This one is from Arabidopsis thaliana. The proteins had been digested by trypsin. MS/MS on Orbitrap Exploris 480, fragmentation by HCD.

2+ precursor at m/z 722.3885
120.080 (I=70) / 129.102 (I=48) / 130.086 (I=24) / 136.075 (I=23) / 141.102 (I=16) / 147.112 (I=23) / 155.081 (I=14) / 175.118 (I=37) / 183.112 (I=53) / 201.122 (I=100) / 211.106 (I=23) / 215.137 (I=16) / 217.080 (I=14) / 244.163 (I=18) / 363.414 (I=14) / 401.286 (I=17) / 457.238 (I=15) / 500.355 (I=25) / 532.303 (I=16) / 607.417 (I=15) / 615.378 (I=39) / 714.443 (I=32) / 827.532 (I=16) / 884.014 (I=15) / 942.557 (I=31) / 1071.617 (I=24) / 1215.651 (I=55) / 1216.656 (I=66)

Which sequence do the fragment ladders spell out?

Converting the precursor at m/z 722.3885 (2+) to neutral mass gives 1442.762 Da.

y series | from C-terminus | start H2O + H+ (19.018):
y1 175.118: +156.100 = R
y3 401.286: +226.168 = maybe L/I + L/I
y4 500.355: +99.069 = V
y5 615.378: +115.023 = D
y6 714.443: +99.065 = V
y7 827.532: +113.089 = L/I
y8 942.557: +115.025 = D
y9 1071.617: +129.060 = E
y11 1215.651: +144.034 = possibly G + S
Between the last y ion and the whole peptide (MH+): 228.12 = possibly D + L/I, or E + V

Combined: [228.12 Da][144.034 Da]EDLVDV[226.168 Da]R. These steps give only the mass of each gap. L stands for leucine or isoleucine, which have the same mass.

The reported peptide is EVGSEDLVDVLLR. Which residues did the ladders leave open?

- EV: calculated 228.111, observed 228.12
- GS: calculated 144.053, observed 144.034
- LL: calculated 226.168, observed 226.168
Whole peptide: calculated 1442.762 Da, measured 1442.762.

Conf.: 0.99
Ion assignments:
mz,ion
175.118,y1+
201.122,a2+
211.106,b2-H2O+
217.080,int(SE)
401.286,y3+
500.355,y4+
615.378,y5+
714.443,y6+
827.532,y7+
942.557,y8+
1071.617,y9+
1215.651,y11+
1216.656,y11+ M+1